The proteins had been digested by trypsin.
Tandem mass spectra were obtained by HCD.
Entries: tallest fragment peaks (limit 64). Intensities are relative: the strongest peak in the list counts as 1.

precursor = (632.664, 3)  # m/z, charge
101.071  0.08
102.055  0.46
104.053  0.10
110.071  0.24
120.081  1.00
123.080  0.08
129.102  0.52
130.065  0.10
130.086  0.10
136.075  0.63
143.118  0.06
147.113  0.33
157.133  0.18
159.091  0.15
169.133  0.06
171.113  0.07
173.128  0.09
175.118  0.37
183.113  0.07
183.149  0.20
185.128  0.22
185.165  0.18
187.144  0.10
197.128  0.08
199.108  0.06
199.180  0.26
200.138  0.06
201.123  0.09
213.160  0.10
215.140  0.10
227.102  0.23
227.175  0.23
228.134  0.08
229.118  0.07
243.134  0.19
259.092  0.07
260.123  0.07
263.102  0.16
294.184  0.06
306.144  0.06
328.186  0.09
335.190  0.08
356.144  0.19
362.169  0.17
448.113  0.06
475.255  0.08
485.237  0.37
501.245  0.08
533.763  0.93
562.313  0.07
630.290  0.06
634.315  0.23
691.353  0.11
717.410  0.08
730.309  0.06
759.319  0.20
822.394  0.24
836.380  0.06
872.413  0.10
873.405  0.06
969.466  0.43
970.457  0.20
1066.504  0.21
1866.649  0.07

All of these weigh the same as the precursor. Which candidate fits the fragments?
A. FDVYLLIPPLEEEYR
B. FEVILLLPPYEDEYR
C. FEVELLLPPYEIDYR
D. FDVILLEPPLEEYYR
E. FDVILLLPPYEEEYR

D
A count of matched b and y ions gives 3 for A, 1 for B, 1 for C, 10 for D and 4 for E.

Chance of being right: 0.99
Peak annotations: 102.06 is imm. E, 120.08 is imm. F, 136.08 is imm. Y, 175.12 is y1, 185.17 is internal VI-28, 199.11 is internal EP-28, 199.18 is internal IL-28, 213.16 is internal VI, 215.14 is internal LE-28, 227.10 is internal EP, 227.18 is internal IL, 243.13 is internal LE, 259.09 is internal EE, 263.10 is b2, 328.19 is internal DVI, 362.17 is b3, 475.26 is b4, 485.24 is y7^2+, 501.25 is y3, 533.76 is y8^2+, 630.29 is y4, 872.41 is y6, 969.47 is y7